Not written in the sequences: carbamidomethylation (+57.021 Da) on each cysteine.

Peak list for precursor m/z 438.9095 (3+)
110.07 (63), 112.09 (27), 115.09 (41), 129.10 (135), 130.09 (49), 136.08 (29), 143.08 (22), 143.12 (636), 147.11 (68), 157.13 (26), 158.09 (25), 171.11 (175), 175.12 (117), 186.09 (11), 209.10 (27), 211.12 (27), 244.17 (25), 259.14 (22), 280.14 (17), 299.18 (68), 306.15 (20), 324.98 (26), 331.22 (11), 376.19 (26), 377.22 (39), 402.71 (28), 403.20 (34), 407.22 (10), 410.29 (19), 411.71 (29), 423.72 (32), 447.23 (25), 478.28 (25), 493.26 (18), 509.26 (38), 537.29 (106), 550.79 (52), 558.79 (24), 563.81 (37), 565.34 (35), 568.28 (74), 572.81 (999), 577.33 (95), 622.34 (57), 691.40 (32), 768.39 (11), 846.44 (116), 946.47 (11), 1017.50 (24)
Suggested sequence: AVAARPGDTVTTR (99%)
Bonds covered: 7 of 12 | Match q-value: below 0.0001 | Protein match: Low molecular weight antigen MTB12-like C-terminal domain-containing protein (FRAAL6489, Q0RBS2) | Location: 101-113 | Order taken from the database: A4-R5, P6-D8, T9-V10
Peak identities: y(1) +R 175.12, y(3) +TT 377.22, y(5) +TV 577.33, y(8) +PGD 846.44, y(8)++ 423.72, y(10)++ +AR 537.29, y(11)++ +A 572.81, y(12)++ +V 622.34, b(2) +AV 171.11, y(1)-NH3 158.09, y(2)-NH3 259.14, y(9)-NH3++ 493.26, y(11)-H2O++ 563.81, b(9)-NH3++ 411.71, a(2) 143.12, AA-CO internal 115.09, AA internal 143.08, AAR internal 299.18, R-NH3 immonium 112.09

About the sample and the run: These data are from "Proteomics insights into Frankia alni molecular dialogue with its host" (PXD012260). The sample derives from Frankia alni ACN14a. Proteomic profiling of the nitrogen-fixing actinobacterium Frankia alni ACN14a to define proteins involved in its molecular dialogue with its actinorhizal plant host. Recorded for this sample: strain: ACN14a. Enzyme used for proteolysis: trypsin. The instrument used was Q Exactive.